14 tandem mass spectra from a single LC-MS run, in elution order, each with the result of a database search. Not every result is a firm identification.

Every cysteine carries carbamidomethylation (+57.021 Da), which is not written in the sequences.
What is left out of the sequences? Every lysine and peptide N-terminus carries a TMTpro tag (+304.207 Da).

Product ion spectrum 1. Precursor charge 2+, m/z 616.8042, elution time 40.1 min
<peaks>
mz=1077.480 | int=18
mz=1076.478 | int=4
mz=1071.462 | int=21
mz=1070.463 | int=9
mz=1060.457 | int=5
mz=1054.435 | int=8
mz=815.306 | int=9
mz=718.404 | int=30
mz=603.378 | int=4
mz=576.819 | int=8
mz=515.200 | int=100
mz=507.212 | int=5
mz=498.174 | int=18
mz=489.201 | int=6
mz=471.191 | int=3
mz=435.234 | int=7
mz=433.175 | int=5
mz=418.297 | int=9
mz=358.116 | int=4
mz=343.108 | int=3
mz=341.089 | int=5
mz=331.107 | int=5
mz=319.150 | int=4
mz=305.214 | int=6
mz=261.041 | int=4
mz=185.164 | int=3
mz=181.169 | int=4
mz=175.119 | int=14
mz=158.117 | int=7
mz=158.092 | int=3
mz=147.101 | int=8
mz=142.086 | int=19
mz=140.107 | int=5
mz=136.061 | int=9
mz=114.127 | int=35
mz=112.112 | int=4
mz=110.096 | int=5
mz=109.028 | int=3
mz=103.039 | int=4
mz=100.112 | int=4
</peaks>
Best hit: LGQDPY(+79.97)R (95%)
Chemical formula: C45[13C]7H83N12[15N]2O18P; Calculated mass: 1231.5923 Da; Bond coverage: 4 of 6
Marked peaks: 158.09 = y1-NH3+ | 175.12 = y1+ | 305.21 = cleaved tag | 341.09 = int(PY(+79.97)) | 418.30 = b1+ | 498.17 = y3-NH3+ | 515.20 = y3+ | 603.38 = b3+ | 718.40 = b4+ | 815.31 = y6+

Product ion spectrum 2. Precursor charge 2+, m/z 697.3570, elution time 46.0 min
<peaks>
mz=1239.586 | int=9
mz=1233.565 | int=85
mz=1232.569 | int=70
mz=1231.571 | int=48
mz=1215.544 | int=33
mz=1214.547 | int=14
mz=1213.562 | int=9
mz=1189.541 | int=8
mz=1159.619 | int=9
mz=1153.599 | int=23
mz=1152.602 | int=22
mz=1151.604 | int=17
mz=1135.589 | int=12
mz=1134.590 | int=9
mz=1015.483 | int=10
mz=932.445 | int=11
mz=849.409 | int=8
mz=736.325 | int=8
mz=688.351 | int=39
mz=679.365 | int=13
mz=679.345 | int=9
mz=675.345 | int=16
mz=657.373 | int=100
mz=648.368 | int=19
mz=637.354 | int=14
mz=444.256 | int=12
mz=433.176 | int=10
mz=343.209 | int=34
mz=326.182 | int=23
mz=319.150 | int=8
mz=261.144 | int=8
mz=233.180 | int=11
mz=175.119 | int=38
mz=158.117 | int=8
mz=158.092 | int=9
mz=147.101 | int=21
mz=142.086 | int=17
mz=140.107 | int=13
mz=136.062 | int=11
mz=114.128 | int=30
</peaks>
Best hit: TY(+79.97)SLTTPAR (98%)
Chemical formula: C52[13C]7H98N13[15N]2O21P; Calculated mass: 1392.6975 Da; Bond coverage: 5 of 8
Marked peaks: 158.09 = y1-NH3+ | 175.12 = y1+ | 326.18 = y3-NH3+ | 343.21 = y3+ | 444.26 = y4+ | 648.37 = parent-H3PO4++ | 688.35 = parent-H2O++ | 736.33 = b3+ | 849.41 = b4+ | 932.45 = b5-H2O+

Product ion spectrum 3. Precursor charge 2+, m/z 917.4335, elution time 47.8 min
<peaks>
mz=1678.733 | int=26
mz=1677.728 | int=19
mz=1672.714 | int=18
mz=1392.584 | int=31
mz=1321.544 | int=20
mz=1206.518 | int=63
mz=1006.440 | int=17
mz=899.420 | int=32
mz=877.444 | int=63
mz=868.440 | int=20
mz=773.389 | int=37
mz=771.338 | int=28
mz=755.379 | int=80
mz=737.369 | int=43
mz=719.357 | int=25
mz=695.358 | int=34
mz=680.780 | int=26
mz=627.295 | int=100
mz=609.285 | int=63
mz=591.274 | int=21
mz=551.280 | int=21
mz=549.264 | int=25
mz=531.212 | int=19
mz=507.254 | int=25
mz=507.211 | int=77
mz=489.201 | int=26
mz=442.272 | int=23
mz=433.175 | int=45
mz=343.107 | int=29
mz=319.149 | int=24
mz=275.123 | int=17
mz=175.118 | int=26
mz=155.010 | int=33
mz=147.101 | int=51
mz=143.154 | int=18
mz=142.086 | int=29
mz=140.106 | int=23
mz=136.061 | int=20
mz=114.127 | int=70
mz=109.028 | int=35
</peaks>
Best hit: HADAEMTGY(+79.97)VVTR (99%)
Chemical formula: C69[13C]7H122N19[15N]2O27PS; Calculated mass: 1832.8453 Da; Bond coverage: 6 of 12
Marked peaks: 175.12 = y1+ | 442.27 = b1+ | 680.78 = b9++ | 868.44 = parent-H3PO4++ | 1006.44 = y8+ | 1206.52 = y10+ | 1321.54 = y11+ | 1392.58 = y12+

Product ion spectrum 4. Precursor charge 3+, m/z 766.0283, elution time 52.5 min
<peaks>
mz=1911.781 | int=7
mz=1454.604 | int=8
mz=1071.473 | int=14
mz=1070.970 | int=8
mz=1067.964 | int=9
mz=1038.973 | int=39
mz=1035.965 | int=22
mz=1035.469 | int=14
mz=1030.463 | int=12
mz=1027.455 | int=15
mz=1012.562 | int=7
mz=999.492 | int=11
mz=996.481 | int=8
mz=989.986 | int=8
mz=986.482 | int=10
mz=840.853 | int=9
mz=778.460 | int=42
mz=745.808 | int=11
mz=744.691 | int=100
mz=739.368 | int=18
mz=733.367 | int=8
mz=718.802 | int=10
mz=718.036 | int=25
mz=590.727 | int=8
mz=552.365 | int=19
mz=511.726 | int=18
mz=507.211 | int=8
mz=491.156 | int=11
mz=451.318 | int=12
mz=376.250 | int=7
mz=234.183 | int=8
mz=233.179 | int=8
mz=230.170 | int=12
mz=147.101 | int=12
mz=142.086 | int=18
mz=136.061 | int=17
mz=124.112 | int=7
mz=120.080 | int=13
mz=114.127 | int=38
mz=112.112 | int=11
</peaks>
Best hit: ACY(+79.97)RDM(+15.99)SSFPETK (85%)
Chemical formula: C83[13C]14H153N20[15N]4O33PS2; Calculated mass: 2295.0562 Da; Bond coverage: 5 of 12
Marked peaks: 120.08 = immonium F | 376.25 = b1+ | 451.32 = y1+ | 552.37 = y2+ | 590.73 = b6-NH3++ | 733.37 = parent-H3PO4+++ | 744.69 = parent-CH4SO+++ | 778.46 = y4+ | 1012.56 = y6+ | 1454.60 = b9-CH4SO+

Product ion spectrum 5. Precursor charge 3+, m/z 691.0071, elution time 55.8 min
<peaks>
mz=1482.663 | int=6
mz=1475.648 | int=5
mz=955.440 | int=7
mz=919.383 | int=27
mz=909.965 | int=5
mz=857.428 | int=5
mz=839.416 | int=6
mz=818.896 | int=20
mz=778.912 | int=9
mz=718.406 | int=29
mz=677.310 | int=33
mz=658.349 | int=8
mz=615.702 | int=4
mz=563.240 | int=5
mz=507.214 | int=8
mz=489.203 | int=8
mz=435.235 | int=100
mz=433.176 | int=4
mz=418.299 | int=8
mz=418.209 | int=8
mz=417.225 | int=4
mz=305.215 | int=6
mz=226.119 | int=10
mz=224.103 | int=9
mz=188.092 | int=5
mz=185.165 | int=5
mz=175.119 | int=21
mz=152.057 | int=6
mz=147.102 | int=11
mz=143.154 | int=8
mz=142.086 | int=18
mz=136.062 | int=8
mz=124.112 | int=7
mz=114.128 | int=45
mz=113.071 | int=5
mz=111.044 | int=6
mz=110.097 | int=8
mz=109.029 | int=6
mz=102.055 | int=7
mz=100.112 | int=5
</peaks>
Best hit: LGQDPY(+79.97)RLGHDPYR (90%)
Chemical formula: C83[13C]7H137N24[15N]2O28P; Calculated mass: 2070.0009 Da; Bond coverage: 5 of 13
Marked peaks: 175.12 = y1+ | 305.22 = cleaved tag | 417.23 = y3-H2O+ | 418.21 = y3-NH3+ | 418.30 = b1+ | 435.24 = y3+ | 658.35 = parent-H3PO4+++ | 677.31 = y10++ | 718.41 = b4+ | 818.90 = b11++ | 839.42 = y7-H2O+ | 857.43 = y7+

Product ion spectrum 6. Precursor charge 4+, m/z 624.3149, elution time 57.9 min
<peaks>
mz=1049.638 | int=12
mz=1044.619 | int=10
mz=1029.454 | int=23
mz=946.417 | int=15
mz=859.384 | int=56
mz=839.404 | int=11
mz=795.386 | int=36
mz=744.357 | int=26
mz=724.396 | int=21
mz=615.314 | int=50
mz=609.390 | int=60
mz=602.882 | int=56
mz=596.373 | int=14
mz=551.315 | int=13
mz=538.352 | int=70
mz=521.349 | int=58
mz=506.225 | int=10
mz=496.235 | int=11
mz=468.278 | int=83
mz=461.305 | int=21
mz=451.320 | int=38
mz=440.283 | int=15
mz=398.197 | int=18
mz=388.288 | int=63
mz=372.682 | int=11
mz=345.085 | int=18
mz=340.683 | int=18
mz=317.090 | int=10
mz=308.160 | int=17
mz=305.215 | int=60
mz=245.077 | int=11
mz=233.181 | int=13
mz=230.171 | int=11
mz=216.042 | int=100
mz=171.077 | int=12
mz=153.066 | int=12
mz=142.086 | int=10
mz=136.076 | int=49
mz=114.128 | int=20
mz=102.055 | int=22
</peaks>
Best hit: YM(+15.99)EDSTY(+79.97)YKASK (95%)
Chemical formula: C90[13C]21H172N17[15N]6O36PS; Calculated mass: 2493.2320 Da; Bond coverage: 11 of 11
Marked peaks: 102.06 = immonium E | 136.08 = immonium Y | 216.04 = immonium Y(ph) | 245.08 = int(ED) | 305.22 = cleaved tag | 317.09 = int(TY(+79.97)-CO) | 345.09 = int(TY(+79.97)) | 440.28 = a1+ | 451.32 = y1+ | 468.28 = b1+ | 521.35 = y4++ | 538.35 = y2+ | 551.32 = b2-CH4SO+ | 596.37 = int(YK) | 602.88 = y5++ | 609.39 = y3+ | 615.31 = b2+ | 724.40 = y6++ | 744.36 = b3+ | 795.39 = b4-CH4SO+ | 839.40 = int(Y(+79.97)YK) | 859.38 = b4+ | 946.42 = b5+ | 1029.45 = b6-H2O+

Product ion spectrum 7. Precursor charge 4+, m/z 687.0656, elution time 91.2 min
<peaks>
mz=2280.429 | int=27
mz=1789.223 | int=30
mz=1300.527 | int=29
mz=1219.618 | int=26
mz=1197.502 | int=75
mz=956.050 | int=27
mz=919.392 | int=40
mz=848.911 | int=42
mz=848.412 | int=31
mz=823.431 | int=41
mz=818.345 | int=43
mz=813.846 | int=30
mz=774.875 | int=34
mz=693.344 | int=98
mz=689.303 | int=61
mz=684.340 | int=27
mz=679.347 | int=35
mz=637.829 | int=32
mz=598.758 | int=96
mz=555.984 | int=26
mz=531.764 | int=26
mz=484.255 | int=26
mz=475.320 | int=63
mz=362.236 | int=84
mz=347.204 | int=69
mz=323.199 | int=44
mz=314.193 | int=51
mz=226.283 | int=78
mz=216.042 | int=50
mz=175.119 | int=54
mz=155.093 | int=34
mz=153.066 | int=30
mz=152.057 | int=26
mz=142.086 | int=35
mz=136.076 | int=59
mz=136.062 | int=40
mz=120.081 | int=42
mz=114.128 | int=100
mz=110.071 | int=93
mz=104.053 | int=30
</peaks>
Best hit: GLCTSPAEHQYFMTEY(+79.97)VATR (99%)
Chemical formula: C111[13C]7H179N28[15N]2O39PS2; Calculated mass: 2744.2300 Da; Bond coverage: 11 of 19
Marked peaks: 104.05 = immonium M | 110.07 = immonium H | 120.08 = immonium F | 136.08 = immonium Y | 175.12 = y1+ | 216.04 = immonium Y(ph) | 347.20 = y3+ | 362.24 = b1+ | 475.32 = b2+ | 684.34 = b10-H2O++ | 689.30 = y5+ | 693.34 = b10++ | 774.88 = b11++ | 818.35 = y6+ | 823.43 = b5+ | 848.41 = b12++ | 848.91 = b12++ isotope | 919.39 = y7+ | 1197.50 = y9+

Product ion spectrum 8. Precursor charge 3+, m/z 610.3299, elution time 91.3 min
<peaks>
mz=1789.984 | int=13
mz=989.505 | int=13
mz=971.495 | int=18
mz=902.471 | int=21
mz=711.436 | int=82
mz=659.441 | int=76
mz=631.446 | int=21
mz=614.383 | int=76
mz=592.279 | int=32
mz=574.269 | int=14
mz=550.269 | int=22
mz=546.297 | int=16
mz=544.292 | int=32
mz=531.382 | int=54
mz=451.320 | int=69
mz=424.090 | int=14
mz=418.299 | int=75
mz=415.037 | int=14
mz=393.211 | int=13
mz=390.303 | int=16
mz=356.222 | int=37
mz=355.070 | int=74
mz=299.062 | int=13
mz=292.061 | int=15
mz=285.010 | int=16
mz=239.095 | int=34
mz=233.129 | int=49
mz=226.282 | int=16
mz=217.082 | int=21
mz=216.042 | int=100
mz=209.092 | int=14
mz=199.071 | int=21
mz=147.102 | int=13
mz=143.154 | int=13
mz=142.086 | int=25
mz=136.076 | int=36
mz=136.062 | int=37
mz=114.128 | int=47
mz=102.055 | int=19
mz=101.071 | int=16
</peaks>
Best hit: ILQY(+79.97)SEPYK (99%)
Chemical formula: C70[13C]14H132N13[15N]4O25P; Calculated mass: 1827.9669 Da; Bond coverage: 8 of 8
Marked peaks: 101.07 = immonium Q | 102.06 = immonium E | 136.08 = immonium Y | 199.07 = int(SE-H2O) | 216.04 = immonium Y(ph) | 217.08 = int(SE) | 356.22 = y3++ | 390.30 = a1+ | 418.30 = b1+ | 451.32 = y1+ | 531.38 = b2+ | 614.38 = y2+ | 631.45 = a3+ | 659.44 = b3+ | 711.44 = y3+ | 902.47 = b4+ | 971.50 = b5-H2O+ | 989.51 = b5+

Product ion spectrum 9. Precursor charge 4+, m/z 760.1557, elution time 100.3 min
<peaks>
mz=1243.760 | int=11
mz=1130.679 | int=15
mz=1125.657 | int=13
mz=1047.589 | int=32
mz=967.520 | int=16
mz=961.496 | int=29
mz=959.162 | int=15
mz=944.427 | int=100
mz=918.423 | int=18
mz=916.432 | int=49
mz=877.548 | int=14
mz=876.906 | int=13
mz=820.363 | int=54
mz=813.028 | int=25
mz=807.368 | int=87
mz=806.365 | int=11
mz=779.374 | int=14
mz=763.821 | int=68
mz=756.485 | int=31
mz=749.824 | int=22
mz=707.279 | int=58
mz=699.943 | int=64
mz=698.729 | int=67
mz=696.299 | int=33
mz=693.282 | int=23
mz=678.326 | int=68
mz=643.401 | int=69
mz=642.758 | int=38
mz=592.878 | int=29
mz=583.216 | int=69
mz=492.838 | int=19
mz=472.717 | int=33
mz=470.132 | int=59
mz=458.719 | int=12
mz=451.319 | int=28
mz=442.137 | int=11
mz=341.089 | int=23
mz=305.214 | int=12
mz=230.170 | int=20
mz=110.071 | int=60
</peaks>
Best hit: EEDEHPY(+79.97)ELLLTAETKK (99%)
Chemical formula: C114[13C]21H217N24[15N]6O45P; Calculated mass: 3036.5878 Da; Bond coverage: 11 of 16
Marked peaks: 110.07 = immonium H | 305.21 = cleaved tag | 341.09 = int(PY(+79.97)) | 451.32 = y1+ | 470.13 = int(PY(+79.97)E) | 472.72 = b5++ | 492.84 = y3++ | 583.22 = int(PY(+79.97)EL) | 592.88 = y5++ | 642.76 = b7++ | 643.40 = y6++ | 678.33 = b3+ | 696.30 = int(PY(+79.97)ELL) | 698.73 = y12+++ | 699.94 = y7++ | 707.28 = b8++ | 756.49 = y8++ | 763.82 = b9++ | 779.37 = a4+ | 807.37 = b4+ | 813.03 = y9++ | 820.36 = b10++ | 876.91 = b11++ | 877.55 = y10++ | 916.43 = a5+ | 918.42 = b12-H2O++ | 944.43 = b5+ | 1047.59 = y12++

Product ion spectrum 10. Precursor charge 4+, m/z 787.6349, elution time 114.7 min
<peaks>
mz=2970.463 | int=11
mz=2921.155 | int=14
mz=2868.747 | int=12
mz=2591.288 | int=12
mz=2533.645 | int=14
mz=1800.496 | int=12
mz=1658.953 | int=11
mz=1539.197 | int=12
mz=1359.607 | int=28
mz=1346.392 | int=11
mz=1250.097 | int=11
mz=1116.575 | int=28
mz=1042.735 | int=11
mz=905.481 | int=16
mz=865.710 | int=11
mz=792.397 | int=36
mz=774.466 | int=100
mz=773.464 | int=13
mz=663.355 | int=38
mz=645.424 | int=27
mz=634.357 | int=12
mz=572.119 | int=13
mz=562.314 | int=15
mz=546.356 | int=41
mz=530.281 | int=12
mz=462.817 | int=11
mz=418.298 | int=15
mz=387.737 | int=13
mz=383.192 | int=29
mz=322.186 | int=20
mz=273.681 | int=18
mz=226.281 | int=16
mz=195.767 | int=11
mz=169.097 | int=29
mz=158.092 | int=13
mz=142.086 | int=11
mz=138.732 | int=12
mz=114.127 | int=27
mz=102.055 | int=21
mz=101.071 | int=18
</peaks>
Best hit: LQVEPAVDTSGVQCY(+79.97)GPGIEGQGVFR (90%)
Chemical formula: C128[13C]7H213N34[15N]2O46PS; Calculated mass: 3146.5069 Da; Bond coverage: 11 of 25
Marked peaks: 101.07 = immonium Q | 102.06 = immonium E | 158.09 = y1-NH3+ | 169.10 = int(PA) | 322.19 = y2+ | 383.19 = int(PAVD) | 418.30 = b1+ | 530.28 = y10++ | 546.36 = b2+ | 645.42 = b3+ | 663.36 = y6+ | 774.47 = b4+ | 792.40 = y7+ | 905.48 = y8+ | 1116.58 = y11+ | 1359.61 = y12+

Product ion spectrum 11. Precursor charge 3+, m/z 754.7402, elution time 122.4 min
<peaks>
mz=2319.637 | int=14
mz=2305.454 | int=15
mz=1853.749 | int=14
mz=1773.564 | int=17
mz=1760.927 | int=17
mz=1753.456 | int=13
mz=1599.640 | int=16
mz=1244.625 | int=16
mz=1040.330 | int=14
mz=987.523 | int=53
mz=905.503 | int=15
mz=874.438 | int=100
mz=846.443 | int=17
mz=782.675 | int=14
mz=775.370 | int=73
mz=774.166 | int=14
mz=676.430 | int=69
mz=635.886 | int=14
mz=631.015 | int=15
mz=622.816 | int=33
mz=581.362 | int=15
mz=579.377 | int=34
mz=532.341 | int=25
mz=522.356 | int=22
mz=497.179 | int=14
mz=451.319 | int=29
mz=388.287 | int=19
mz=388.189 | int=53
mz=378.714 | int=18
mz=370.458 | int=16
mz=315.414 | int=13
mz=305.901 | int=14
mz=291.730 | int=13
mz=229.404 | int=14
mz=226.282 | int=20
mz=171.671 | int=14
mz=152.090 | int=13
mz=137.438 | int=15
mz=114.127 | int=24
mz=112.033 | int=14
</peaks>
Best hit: NIY(+79.97)VLQELDNPGAK (99%)
Chemical formula: C86[13C]14H163N20[15N]4O32P; Calculated mass: 2261.1954 Da; Bond coverage: 10 of 13
Marked peaks: 451.32 = y1+ | 522.36 = y2+ | 532.34 = b2+ | 579.38 = y3+ | 676.43 = y4+ | 775.37 = b3+ | 846.44 = a4+ | 874.44 = b4+ | 905.50 = y6+ | 987.52 = b5+ | 1244.63 = b7+

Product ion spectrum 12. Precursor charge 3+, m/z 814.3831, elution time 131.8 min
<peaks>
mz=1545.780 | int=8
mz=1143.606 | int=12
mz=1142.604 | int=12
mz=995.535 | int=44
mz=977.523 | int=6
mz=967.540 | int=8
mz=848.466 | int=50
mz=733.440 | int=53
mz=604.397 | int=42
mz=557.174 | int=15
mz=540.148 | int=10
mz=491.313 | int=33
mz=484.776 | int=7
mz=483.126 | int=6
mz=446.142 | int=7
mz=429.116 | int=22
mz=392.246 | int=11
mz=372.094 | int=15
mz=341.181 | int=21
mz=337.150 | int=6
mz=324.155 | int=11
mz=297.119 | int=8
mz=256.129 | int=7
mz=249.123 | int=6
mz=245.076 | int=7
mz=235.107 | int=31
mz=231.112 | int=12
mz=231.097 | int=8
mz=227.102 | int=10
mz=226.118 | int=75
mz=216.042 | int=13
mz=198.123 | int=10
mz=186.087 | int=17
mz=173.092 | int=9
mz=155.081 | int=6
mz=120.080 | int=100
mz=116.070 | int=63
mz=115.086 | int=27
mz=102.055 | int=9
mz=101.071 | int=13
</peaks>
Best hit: SVLEDFFTATEGQY(+79.97)QPQP (60%) or SVLEDFFTAT(+79.97)EGQYQPQP (20%) or SVLEDFFT(+79.97)ATEGQYQPQP (20%)
Marked peaks under the best match: 101.07 = immonium Q | 102.06 = immonium E | 116.07 = y1+ | 120.08 = immonium F | 155.08 = int(TA-H2O) | 173.09 = int(TA) | 186.09 = int(GQ) | 216.04 = immonium Y(ph) | 226.12 = y2-H2O+ | 227.10 = y2-NH3+ | 231.10 = int(TE) | 231.11 = int(FT-H2O) | 245.08 = int(ED) | 249.12 = int(FT) | 324.16 = y3-NH3+ | 341.18 = y3+ | 372.09 = int(QY(+79.97)) | 392.25 = b1+ | 429.12 = int(GQY(+79.97)) | 491.31 = b2+ | 557.17 = int(GQY(+79.97)Q) | 604.40 = b3+ | 733.44 = b4+ | 848.47 = b5+ | 967.54 = a6+ | 977.52 = b6-H2O+ | 995.54 = b6+ | 1142.60 = b7+ | 1143.61 = b7+ isotope

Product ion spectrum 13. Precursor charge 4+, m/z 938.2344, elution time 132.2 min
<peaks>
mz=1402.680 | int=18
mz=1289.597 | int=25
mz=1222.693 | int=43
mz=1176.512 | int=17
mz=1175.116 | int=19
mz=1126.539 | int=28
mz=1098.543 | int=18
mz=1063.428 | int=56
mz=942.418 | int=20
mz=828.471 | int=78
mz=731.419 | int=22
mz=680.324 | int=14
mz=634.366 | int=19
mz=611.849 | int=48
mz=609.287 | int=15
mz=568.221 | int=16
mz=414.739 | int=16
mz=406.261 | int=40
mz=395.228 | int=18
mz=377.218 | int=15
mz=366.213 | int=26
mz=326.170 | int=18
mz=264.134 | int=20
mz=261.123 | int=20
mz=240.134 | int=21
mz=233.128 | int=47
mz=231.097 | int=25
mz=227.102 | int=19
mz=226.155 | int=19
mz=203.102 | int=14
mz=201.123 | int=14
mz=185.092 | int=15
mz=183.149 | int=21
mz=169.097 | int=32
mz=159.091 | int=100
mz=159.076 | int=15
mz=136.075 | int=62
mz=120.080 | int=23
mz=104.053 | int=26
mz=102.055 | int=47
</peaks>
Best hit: TPSDY(+79.97)DLLIPPLGEDAFDALPPSLPPPPPPAR (90%)
Chemical formula: C165[13C]7H263N36[15N]2O53P; Calculated mass: 3748.8966 Da; Bond coverage: 9 of 31
Marked peaks: 102.06 = immonium E | 120.08 = immonium F | 136.08 = immonium Y | 169.10 = int(PA) | 185.09 = int(PS) | 201.12 = int(SL) | 366.21 = y7++ | 395.23 = int(LPPS) | 406.26 = b1+ | 414.74 = y8++ | 609.29 = int(PPLGED) | 611.85 = y12++ | 634.37 = y6+ | 731.42 = y7+ | 828.47 = y8+ | 1063.43 = b6+ | 1176.51 = b7+ | 1222.69 = y12+ | 1289.60 = b8+ | 1402.68 = b9+

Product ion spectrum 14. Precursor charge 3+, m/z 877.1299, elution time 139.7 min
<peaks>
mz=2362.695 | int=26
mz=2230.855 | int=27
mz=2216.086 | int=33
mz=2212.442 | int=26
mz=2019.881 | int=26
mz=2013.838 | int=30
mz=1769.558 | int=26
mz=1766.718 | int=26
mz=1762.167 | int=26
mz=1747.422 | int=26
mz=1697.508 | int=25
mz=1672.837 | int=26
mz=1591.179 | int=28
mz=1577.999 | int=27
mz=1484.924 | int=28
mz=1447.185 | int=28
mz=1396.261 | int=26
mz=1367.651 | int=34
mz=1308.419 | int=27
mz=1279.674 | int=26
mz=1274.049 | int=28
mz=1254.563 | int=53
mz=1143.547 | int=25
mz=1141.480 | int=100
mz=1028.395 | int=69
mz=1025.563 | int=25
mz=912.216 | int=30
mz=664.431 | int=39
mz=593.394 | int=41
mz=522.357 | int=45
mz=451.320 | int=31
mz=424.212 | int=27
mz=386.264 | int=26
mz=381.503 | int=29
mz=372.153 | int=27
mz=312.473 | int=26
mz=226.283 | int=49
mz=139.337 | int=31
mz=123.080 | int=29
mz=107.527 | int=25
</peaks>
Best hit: SY(+79.97)DYDLIIIGGGSGGLAAAK (50%) or SYDY(+79.97)DLIIIGGGSGGLAAAK (40%)
Marked peaks under the best match: 451.32 = y1+ | 522.36 = y2+ | 593.39 = y3+ | 664.43 = y4+ | 1028.40 = b5+ | 1141.48 = b6+ | 1254.56 = b7+ | 1367.65 = b8+

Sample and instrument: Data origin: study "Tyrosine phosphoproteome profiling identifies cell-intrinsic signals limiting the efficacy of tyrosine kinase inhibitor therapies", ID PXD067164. The analysed material came from Homo sapiens. Sample conditions: material: cultured cancer cells; medium: RPMI-1640 with 10% FBS; extract: phosphotyrosine peptide immunoprecipitation then Fe-NTA enrichment. The proteins were cleaved with trypsin. MS instrument: Orbitrap Exploris 480 | fragmentation: HCD.